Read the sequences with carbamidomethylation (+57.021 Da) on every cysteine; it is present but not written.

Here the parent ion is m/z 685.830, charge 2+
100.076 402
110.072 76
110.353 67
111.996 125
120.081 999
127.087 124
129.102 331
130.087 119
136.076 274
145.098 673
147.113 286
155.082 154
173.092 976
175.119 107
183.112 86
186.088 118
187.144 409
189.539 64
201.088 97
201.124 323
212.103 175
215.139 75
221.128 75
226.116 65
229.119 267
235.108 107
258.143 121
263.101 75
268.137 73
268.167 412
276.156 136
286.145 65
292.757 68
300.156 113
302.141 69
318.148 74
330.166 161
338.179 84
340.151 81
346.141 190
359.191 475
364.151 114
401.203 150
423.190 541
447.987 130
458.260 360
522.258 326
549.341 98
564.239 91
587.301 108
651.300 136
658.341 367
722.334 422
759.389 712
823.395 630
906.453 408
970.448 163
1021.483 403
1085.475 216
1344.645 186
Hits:
#1 ATLDFTAEVM[Oxidation]EK	99%
Bonds covered: 10 of 11 | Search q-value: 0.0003 | Source protein: Probable glycine dehydrogenase (decarboxylating) subunit 2 (gcvP2, S6A4C1) | Order not fixed by the main ion series: A1-T2
Ions assigned: Imm-F at 120.081, y1-18 at 129.102, y1-17 at 130.087, a2 at 145.098, y1 at 147.113, b2-18 at 155.082, b2 at 173.092, internal TL-28 at 187.144, internal AE at 201.088, internal LD-28 at 201.124, internal TL at 215.139, internal LD at 229.119, internal DF-28 at 235.108, y2-18 at 258.143, internal DF at 263.101, b3-18 at 268.167, y2 at 276.156, internal AEV at 300.156, internal TLD at 330.166, internal DFT-18 at 346.141, y3-64 at 359.191, internal DFT at 364.151, b4 at 401.203, y3 at 423.190, y4-64 at 458.260, y4 at 522.258, y5-64 at 587.301, y5 at 651.300, y6-64 at 658.341, y6 at 722.334, y7-64 at 759.389, y7 at 823.395, y8-64 at 906.453, y8 at 970.448, y9-64 at 1021.483, y9 at 1085.475

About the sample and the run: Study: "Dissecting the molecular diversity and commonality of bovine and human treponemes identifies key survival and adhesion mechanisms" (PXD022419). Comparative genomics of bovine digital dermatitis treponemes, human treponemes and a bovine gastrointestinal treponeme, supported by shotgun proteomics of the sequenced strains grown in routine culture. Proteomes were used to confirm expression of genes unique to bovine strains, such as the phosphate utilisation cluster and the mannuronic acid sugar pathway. Experimental condition: organism: Treponema pedis; material: cell pellet. Proteolysis: trypsin. Data acquired on Q Exactive.